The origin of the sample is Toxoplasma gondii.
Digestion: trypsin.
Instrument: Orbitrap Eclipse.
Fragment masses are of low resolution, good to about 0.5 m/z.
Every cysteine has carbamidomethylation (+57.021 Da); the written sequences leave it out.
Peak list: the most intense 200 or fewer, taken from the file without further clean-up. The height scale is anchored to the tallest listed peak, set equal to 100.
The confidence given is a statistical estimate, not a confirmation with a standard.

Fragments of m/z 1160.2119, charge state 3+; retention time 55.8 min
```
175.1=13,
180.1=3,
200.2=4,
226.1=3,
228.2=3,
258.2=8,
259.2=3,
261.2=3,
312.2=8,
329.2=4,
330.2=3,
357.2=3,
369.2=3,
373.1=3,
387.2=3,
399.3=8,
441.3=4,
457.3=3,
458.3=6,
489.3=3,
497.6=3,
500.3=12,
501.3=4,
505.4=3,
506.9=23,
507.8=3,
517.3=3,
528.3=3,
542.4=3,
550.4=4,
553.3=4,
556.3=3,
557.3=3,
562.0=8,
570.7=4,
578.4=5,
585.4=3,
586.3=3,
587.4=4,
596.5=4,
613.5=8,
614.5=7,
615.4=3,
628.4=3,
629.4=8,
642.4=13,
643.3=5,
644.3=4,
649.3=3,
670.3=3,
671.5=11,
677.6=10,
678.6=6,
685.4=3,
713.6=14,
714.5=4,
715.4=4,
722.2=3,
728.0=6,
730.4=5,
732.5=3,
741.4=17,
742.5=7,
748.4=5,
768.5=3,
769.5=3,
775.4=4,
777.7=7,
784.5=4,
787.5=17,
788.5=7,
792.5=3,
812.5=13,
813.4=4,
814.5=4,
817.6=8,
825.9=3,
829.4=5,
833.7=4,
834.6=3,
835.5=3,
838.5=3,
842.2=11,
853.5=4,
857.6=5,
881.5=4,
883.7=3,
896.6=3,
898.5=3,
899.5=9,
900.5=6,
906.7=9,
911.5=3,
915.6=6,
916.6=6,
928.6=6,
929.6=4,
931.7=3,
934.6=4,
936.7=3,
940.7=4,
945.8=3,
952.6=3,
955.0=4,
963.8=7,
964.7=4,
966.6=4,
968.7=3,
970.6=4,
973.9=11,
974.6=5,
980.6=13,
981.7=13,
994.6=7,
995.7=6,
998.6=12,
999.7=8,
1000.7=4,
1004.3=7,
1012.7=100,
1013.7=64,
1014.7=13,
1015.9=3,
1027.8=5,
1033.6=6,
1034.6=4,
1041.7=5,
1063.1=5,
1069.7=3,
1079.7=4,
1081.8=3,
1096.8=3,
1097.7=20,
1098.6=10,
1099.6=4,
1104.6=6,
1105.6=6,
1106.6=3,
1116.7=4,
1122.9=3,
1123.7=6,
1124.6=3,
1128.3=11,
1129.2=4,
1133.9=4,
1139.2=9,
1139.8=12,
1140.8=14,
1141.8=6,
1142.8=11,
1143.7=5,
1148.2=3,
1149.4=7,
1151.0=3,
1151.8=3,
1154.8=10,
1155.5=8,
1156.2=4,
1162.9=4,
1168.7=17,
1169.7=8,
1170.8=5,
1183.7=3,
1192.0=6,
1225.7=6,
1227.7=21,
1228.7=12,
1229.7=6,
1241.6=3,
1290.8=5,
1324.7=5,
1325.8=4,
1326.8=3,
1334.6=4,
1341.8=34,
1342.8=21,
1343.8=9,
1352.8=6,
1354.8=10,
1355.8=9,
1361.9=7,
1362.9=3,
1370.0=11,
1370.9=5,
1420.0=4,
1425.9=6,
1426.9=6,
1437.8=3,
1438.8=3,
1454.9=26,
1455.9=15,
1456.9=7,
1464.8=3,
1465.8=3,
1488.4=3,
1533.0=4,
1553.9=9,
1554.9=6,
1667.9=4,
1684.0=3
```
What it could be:
1. IM[Oxidation]EDHVASVVAGEAQEENVINSQPQGTETSHR 99%
Modified residues: oxidation on M2 | Molecular formula: C142H228N44O56S | Share of listed intensity explained: 49% | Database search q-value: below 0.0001 | Residues whose order the peaks leave open: I1-D4, Q15-E16, N18-V19, S22-Q23, H31-R32
Interpreted peaks: y2 (312.2) | y3 (399.3) | y4 (500.3) | y4 isotope (501.3) | b4 (505.4) | y9^2+ (506.9) | y5 (629.4) | b5 (642.4) | b5 isotope (643.3) | y12^2+ (671.5) | b14^2+ (713.6) | y6 (730.4) | b6 (741.4) | b6 isotope (742.5) | y7-H2O (769.5) | y7 (787.5) | y7 isotope (788.5) | b7 (812.5) | b7 isotope (813.4) | b16^2+ (842.2) | b8 (899.5) | b8 isotope (900.5) | b17^2+ (906.7) | y8 (915.6) | b9-H2O (980.6) | y9-H2O (994.6) | b9 (998.6) | b9 isotope (999.7) | y9 (1012.7) | y9 isotope (1013.7) | b10-H2O (1079.7) | b10 (1097.7) | b10 isotope (1098.6) | y10 or a11 (1140.8) | b11 (1168.7) | b11 isotope (1169.7) | b12 (1225.7) | y11 (1227.7) | y11 isotope (1228.7) | y12 (1341.8) | y12 isotope (1342.8) | b13 (1354.8) | b13 isotope (1355.8) | y26^2+ (1370.0) | y13 (1454.9) | y13 isotope (1455.9) | y14 or b15 (1553.9) | y15 (1667.9)